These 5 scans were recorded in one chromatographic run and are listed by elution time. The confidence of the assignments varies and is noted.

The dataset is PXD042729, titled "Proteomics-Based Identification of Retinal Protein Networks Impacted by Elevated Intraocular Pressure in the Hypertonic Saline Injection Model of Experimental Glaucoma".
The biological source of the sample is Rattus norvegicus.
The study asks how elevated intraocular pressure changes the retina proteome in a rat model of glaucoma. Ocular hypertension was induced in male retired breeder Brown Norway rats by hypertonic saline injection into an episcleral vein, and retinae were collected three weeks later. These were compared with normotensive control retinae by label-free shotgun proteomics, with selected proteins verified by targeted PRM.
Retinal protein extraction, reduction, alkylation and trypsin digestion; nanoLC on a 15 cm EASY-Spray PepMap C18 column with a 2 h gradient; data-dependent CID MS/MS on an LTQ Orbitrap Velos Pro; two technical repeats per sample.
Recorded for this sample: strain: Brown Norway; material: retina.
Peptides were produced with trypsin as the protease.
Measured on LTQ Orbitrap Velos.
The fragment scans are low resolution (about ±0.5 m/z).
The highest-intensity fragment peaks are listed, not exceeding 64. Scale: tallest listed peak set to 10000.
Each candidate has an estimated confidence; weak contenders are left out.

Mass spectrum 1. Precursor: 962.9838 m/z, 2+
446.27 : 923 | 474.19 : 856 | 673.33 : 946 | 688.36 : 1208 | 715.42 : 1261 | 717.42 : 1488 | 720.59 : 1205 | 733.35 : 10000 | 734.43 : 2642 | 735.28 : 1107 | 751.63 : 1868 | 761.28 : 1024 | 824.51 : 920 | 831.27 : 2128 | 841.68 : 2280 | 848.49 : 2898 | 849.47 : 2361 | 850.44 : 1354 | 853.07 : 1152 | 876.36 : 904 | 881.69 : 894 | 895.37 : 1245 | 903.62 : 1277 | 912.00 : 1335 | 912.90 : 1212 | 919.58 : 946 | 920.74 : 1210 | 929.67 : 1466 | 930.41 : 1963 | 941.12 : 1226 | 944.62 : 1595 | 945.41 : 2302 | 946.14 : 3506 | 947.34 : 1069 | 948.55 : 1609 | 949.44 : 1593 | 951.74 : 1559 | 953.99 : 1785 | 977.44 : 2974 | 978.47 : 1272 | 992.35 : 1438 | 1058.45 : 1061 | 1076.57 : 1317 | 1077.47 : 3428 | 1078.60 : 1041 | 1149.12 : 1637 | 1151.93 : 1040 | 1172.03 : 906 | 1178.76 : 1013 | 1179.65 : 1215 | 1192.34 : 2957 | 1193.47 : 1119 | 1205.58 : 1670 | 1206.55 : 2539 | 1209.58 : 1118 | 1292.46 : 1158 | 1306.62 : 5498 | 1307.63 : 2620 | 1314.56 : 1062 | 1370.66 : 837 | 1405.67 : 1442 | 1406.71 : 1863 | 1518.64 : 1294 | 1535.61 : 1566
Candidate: GADYLVTEVEN(+0.98)GGSLGSKK (confidence 95%)
Mass error: +5.4 ppm
Precursor neutral mass: 1923.953 Da
Fragment assignments:
446.27 : 923 = ? | 474.19 : 856 = ? | 673.33 : 946 = ? | 688.36 : 1208 = ? | 715.42 : 1261 = y8-H2O | 717.42 : 1488 = ? | 720.59 : 1205 = ? | 733.35 : 10000 = y8 | 734.43 : 2642 = y8 13C | 735.28 : 1107 = ? | 751.63 : 1868 = ? | 761.28 : 1024 = ? | 824.51 : 920 = ? | 831.27 : 2128 = b8-H2O | 841.68 : 2280 = y16^2 | 848.49 : 2898 = y9 | 849.47 : 2361 = ? | 850.44 : 1354 = ? | 853.07 : 1152 = ? | 876.36 : 904 = ? | 881.69 : 894 = ? | 895.37 : 1245 = ? | 903.62 : 1277 = ? | 912.00 : 1335 = ? | 912.90 : 1212 = ? | 919.58 : 946 = ? | 920.74 : 1210 = ? | 929.67 : 1466 = ? | 930.41 : 1963 = b9-H2O | 941.12 : 1226 = ? | 944.62 : 1595 = ? | 945.41 : 2302 = ? | 946.14 : 3506 = ? | 947.34 : 1069 = ? | 948.55 : 1609 = b9 | 949.44 : 1593 = ? | 951.74 : 1559 = ? | 953.99 : 1785 = parent-H2O^2 | 977.44 : 2974 = y10 | 978.47 : 1272 = y10 13C | 992.35 : 1438 = ? | 1058.45 : 1061 = ? | 1076.57 : 1317 = y11 | 1077.47 : 3428 = b10 | 1078.60 : 1041 = b10 13C | 1149.12 : 1637 = ? | 1151.93 : 1040 = ? | 1172.03 : 906 = ? | 1178.76 : 1013 = ? | 1179.65 : 1215 = ? | 1192.34 : 2957 = b11 | 1193.47 : 1119 = b11 13C | 1205.58 : 1670 = y12 | 1206.55 : 2539 = ? | 1209.58 : 1118 = ? | 1292.46 : 1158 = ? | 1306.62 : 5498 = y13 | 1307.63 : 2620 = y13 13C | 1314.56 : 1062 = ? | 1370.66 : 837 = ? | 1405.67 : 1442 = y14 | 1406.71 : 1863 = ? | 1518.64 : 1294 = y15 | 1535.61 : 1566 = ?

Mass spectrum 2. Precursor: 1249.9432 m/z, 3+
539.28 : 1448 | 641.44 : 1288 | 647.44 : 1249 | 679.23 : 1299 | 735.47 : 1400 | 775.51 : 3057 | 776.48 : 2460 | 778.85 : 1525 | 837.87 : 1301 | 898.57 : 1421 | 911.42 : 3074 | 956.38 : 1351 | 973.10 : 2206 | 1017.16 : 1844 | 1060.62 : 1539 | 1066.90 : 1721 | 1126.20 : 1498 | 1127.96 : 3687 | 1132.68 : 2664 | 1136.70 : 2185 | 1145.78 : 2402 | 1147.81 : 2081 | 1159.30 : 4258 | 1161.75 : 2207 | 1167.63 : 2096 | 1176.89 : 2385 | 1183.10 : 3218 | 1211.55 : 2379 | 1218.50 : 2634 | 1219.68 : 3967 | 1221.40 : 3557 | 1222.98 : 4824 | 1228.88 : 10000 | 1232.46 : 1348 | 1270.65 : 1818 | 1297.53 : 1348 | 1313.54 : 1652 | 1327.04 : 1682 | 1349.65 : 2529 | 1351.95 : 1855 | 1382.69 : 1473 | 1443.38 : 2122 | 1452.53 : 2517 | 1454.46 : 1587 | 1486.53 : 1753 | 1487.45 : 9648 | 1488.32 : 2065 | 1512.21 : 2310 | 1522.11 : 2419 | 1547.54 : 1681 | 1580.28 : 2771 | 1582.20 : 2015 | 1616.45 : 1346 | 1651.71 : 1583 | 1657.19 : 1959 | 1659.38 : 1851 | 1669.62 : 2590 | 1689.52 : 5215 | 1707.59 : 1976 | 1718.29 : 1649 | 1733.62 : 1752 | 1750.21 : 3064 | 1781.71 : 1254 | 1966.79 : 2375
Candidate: SPWSMDENLM(+15.99)HISYEAGILENPKNQAPPGLYTK as its M+1 isotope (confidence 65%); alternatively SPWSM(+15.99)DENLMHISYEAGILENPKNQAPPGLYTK as its M+1 isotope (confidence 20%); alternatively something else (confidence 15%)
Precursor neutral mass: 3746.808 Da (M+1 peak)
Fragment assignments (best match):
539.28 : 1448 = ? | 641.44 : 1288 = ? | 647.44 : 1249 = ? | 679.23 : 1299 = ? | 735.47 : 1400 = ? | 775.51 : 3057 = y7 | 776.48 : 2460 = ? | 778.85 : 1525 = y14^2 | 837.87 : 1301 = ? | 898.57 : 1421 = ? | 911.42 : 3074 = ? | 956.38 : 1351 = y18^2 or y9-H2O | 973.10 : 2206 = ? | 1017.16 : 1844 = ? | 1060.62 : 1539 = b9 | 1066.90 : 1721 = ? | 1126.20 : 1498 = ? | 1127.96 : 3687 = ? | 1132.68 : 2664 = ? | 1136.70 : 2185 = y21-H2O^2 | 1145.78 : 2402 = y21^2 | 1147.81 : 2081 = ? | 1159.30 : 4258 = ? | 1161.75 : 2207 = ? | 1167.63 : 2096 = ? | 1176.89 : 2385 = ? | 1183.10 : 3218 = ? | 1211.55 : 2379 = ? | 1218.50 : 2634 = ? | 1219.68 : 3967 = ? | 1221.40 : 3557 = ? | 1222.98 : 4824 = ? | 1228.88 : 10000 = ? | 1232.46 : 1348 = ? | 1270.65 : 1818 = y23^2 | 1297.53 : 1348 = ? | 1313.54 : 1652 = y12 | 1327.04 : 1682 = ? | 1349.65 : 2529 = ? | 1351.95 : 1855 = ? | 1382.69 : 1473 = ? | 1443.38 : 2122 = ? | 1452.53 : 2517 = ? | 1454.46 : 1587 = ? | 1486.53 : 1753 = b26^2 | 1487.45 : 9648 = ? | 1488.32 : 2065 = ? | 1512.21 : 2310 = ? | 1522.11 : 2419 = y27^2 | 1547.54 : 1681 = ? | 1580.28 : 2771 = ? | 1582.20 : 2015 = ? | 1616.45 : 1346 = ? | 1651.71 : 1583 = ? | 1657.19 : 1959 = ? | 1659.38 : 1851 = ? | 1669.62 : 2590 = ? | 1689.52 : 5215 = ? | 1707.59 : 1976 = b14 | 1718.29 : 1649 = ? | 1733.62 : 1752 = ? | 1750.21 : 3064 = b31^2 | 1781.71 : 1254 = y31^2 | 1966.79 : 2375 = ?

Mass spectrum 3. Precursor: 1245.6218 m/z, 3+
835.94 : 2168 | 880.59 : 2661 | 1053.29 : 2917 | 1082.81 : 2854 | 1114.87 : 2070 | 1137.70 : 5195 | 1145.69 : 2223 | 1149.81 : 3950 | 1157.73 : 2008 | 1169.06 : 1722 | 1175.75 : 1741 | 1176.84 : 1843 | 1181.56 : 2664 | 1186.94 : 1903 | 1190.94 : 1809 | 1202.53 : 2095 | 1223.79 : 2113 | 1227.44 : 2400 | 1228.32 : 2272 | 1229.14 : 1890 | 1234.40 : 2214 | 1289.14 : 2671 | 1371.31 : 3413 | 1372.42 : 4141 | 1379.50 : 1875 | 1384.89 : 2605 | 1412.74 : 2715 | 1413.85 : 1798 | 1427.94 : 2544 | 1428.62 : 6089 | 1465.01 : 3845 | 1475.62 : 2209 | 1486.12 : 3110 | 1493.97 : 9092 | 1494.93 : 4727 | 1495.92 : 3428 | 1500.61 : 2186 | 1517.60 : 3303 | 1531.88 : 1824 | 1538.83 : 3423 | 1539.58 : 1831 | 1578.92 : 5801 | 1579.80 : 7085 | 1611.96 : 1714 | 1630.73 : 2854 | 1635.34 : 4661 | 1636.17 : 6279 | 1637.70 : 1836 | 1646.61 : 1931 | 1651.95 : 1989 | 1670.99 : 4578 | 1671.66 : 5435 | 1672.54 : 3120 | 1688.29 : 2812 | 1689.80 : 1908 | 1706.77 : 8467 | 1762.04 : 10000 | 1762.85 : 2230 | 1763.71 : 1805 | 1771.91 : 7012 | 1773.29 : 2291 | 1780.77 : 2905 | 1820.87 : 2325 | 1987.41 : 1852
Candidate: GHQAALGLMDEQEQAQLRQEQQSLEQEGLEALR as its M+1 isotope (confidence 90%)
Precursor neutral mass: 3733.844 Da (M+1 peak)
Fragment assignments:
835.94 : 2168 = ? | 880.59 : 2661 = ? | 1053.29 : 2917 = b19^2 | 1082.81 : 2854 = ? | 1114.87 : 2070 = ? | 1137.70 : 5195 = ? | 1145.69 : 2223 = ? | 1149.81 : 3950 = b31^3 | 1157.73 : 2008 = y10 | 1169.06 : 1722 = ? | 1175.75 : 1741 = ? | 1176.84 : 1843 = ? | 1181.56 : 2664 = b21^2 | 1186.94 : 1903 = ? | 1190.94 : 1809 = ? | 1202.53 : 2095 = ? | 1223.79 : 2113 = ? | 1227.44 : 2400 = ? | 1228.32 : 2272 = ? | 1229.14 : 1890 = ? | 1234.40 : 2214 = ? | 1289.14 : 2671 = b23^2 | 1371.31 : 3413 = ? | 1372.42 : 4141 = y12 | 1379.50 : 1875 = ? | 1384.89 : 2605 = ? | 1412.74 : 2715 = ? | 1413.85 : 1798 = ? | 1427.94 : 2544 = ? | 1428.62 : 6089 = y24^2 | 1465.01 : 3845 = ? | 1475.62 : 2209 = ? | 1486.12 : 3110 = ? | 1493.97 : 9092 = y25^2 | 1494.93 : 4727 = ? | 1495.92 : 3428 = ? | 1500.61 : 2186 = y13 | 1517.60 : 3303 = ? | 1531.88 : 1824 = ? | 1538.83 : 3423 = b27^2 | 1539.58 : 1831 = ? | 1578.92 : 5801 = y27^2 | 1579.80 : 7085 = b15 | 1611.96 : 1714 = ? | 1630.73 : 2854 = ? | 1635.34 : 4661 = y28^2 | 1636.17 : 6279 = ? | 1637.70 : 1836 = ? | 1646.61 : 1931 = ? | 1651.95 : 1989 = ? | 1670.99 : 4578 = y29^2 | 1671.66 : 5435 = ? | 1672.54 : 3120 = ? | 1688.29 : 2812 = b30^2 | 1689.80 : 1908 = b16-H2O | 1706.77 : 8467 = y30^2 | 1762.04 : 10000 = ? | 1762.85 : 2230 = ? | 1763.71 : 1805 = ? | 1771.91 : 7012 = ? | 1773.29 : 2291 = ? | 1780.77 : 2905 = b32^2 | 1820.87 : 2325 = b17 | 1987.41 : 1852 = ?

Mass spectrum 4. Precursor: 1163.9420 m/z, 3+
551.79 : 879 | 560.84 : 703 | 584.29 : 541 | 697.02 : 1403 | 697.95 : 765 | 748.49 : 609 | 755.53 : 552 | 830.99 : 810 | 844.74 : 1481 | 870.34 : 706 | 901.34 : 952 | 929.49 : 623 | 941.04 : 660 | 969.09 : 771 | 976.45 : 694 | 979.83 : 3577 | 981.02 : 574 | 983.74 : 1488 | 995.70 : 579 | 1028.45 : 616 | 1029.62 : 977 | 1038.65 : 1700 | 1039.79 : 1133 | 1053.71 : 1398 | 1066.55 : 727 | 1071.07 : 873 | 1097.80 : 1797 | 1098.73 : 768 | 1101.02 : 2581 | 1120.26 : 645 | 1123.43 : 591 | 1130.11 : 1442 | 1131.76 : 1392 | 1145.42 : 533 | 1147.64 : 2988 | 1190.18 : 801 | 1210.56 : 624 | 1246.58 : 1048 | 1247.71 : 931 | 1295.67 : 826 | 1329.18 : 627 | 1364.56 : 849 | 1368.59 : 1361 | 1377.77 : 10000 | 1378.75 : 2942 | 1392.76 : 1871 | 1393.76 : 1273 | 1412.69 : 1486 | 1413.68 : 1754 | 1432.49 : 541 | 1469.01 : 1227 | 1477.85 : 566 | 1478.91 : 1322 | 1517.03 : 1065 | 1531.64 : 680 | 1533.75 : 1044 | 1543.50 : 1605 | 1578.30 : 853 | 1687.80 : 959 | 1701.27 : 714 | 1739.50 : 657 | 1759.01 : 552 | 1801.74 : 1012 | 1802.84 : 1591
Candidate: MGFAEEAPYDAIHVGAAAPVVPQ(+0.98)ALIDQLKPGGR (confidence 55%); alternatively something else (confidence 45%)
Precursor neutral mass: 3488.804 Da
Fragment assignments:
551.79 : 879 = ? | 560.84 : 703 = ? | 584.29 : 541 = y11^2 | 697.02 : 1403 = ? | 697.95 : 765 = ? | 748.49 : 609 = ? | 755.53 : 552 = y7 | 830.99 : 810 = ? | 844.74 : 1481 = ? | 870.34 : 706 = y8 | 901.34 : 952 = b18^2 | 929.49 : 623 = ? | 941.04 : 660 = b19-H2O^2 | 969.09 : 771 = ? | 976.45 : 694 = ? | 979.83 : 3577 = y20^2 or y29-H2O^3 | 981.02 : 574 = ? | 983.74 : 1488 = y9 | 995.70 : 579 = ? | 1028.45 : 616 = ? | 1029.62 : 977 = y21^2 | 1038.65 : 1700 = ? | 1039.79 : 1133 = ? | 1053.71 : 1398 = ? | 1066.55 : 727 = ? | 1071.07 : 873 = ? | 1097.80 : 1797 = b22^2 | 1098.73 : 768 = ? | 1101.02 : 2581 = ? | 1120.26 : 645 = y33^3 | 1123.43 : 591 = ? | 1130.11 : 1442 = ? | 1131.76 : 1392 = ? | 1145.42 : 533 = ? | 1147.64 : 2988 = ? | 1190.18 : 801 = y24^2 | 1210.56 : 624 = ? | 1246.58 : 1048 = ? | 1247.71 : 931 = ? | 1295.67 : 826 = b12 | 1329.18 : 627 = y26^2 | 1364.56 : 849 = ? | 1368.59 : 1361 = ? | 1377.77 : 10000 = y27^2 | 1378.75 : 2942 = ? | 1392.76 : 1871 = ? | 1393.76 : 1273 = ? | 1412.69 : 1486 = ? | 1413.68 : 1754 = y28^2 | 1432.49 : 541 = ? | 1469.01 : 1227 = y29-H2O^2 | 1477.85 : 566 = y29^2 | 1478.91 : 1322 = ? | 1517.03 : 1065 = ? | 1531.64 : 680 = b14 | 1533.75 : 1044 = ? | 1543.50 : 1605 = ? | 1578.30 : 853 = y31^2 | 1687.80 : 959 = ? | 1701.27 : 714 = ? | 1739.50 : 657 = ? | 1759.01 : 552 = ? | 1801.74 : 1012 = b18 | 1802.84 : 1591 = ?

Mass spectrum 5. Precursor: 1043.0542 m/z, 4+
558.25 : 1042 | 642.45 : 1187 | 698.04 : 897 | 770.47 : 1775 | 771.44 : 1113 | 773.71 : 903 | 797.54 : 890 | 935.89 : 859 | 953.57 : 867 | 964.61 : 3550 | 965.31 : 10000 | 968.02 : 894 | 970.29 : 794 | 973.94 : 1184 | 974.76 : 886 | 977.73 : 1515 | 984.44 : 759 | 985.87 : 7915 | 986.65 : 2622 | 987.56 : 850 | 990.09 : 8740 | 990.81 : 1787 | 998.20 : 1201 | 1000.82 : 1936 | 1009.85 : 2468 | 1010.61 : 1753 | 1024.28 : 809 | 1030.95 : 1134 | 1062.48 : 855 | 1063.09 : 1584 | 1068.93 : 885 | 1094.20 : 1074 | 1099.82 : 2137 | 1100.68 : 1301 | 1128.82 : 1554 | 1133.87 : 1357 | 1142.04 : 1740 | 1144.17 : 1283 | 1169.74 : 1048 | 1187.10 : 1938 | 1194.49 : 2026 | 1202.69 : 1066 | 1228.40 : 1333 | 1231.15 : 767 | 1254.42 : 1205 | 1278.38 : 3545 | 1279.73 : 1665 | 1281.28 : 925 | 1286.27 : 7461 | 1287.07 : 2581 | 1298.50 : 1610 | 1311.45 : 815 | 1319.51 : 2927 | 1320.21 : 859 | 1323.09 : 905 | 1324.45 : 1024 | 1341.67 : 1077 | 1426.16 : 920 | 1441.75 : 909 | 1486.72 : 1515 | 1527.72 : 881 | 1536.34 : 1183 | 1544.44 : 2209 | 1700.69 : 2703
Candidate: VLTPTQVMNRPSSISWDGLDPGKLYTLVLTDPDAPSRK as its M+1 isotope (confidence 60%); alternatively something else (confidence 40%)
Precursor neutral mass: 4168.188 Da (M+1 peak)
Fragment assignments:
558.25 : 1042 = ? | 642.45 : 1187 = ? | 698.04 : 897 = ? | 770.47 : 1775 = y7 | 771.44 : 1113 = y7 13C | 773.71 : 903 = ? | 797.54 : 890 = ? | 935.89 : 859 = ? | 953.57 : 867 = b26^3 | 964.61 : 3550 = ? | 965.31 : 10000 = ? | 968.02 : 894 = ? | 970.29 : 794 = ? | 973.94 : 1184 = ? | 974.76 : 886 = ? | 977.73 : 1515 = ? | 984.44 : 759 = b9 | 985.87 : 7915 = b18^2 | 986.65 : 2622 = ? | 987.56 : 850 = ? | 990.09 : 8740 = ? | 990.81 : 1787 = ? | 998.20 : 1201 = ? | 1000.82 : 1936 = ? | 1009.85 : 2468 = ? | 1010.61 : 1753 = ? | 1024.28 : 809 = b28^3 | 1030.95 : 1134 = ? | 1062.48 : 855 = ? | 1063.09 : 1584 = ? | 1068.93 : 885 = ? | 1094.20 : 1074 = ? | 1099.82 : 2137 = y10 or b20^2 | 1100.68 : 1301 = ? | 1128.82 : 1554 = y21^2 | 1133.87 : 1357 = b31^3 | 1142.04 : 1740 = ? | 1144.17 : 1283 = y31^3 | 1169.74 : 1048 = ? | 1187.10 : 1938 = ? | 1194.49 : 2026 = ? | 1202.69 : 1066 = ? | 1228.40 : 1333 = b34^3 | 1231.15 : 767 = ? | 1254.42 : 1205 = ? | 1278.38 : 3545 = ? | 1279.73 : 1665 = ? | 1281.28 : 925 = ? | 1286.27 : 7461 = ? | 1287.07 : 2581 = ? | 1298.50 : 1610 = ? | 1311.45 : 815 = ? | 1319.51 : 2927 = ? | 1320.21 : 859 = ? | 1323.09 : 905 = y24^2 | 1324.45 : 1024 = ? | 1341.67 : 1077 = b37^3 | 1426.16 : 920 = ? | 1441.75 : 909 = ? | 1486.72 : 1515 = ? | 1527.72 : 881 = ? | 1536.34 : 1183 = ? | 1544.44 : 2209 = ? | 1700.69 : 2703 = ?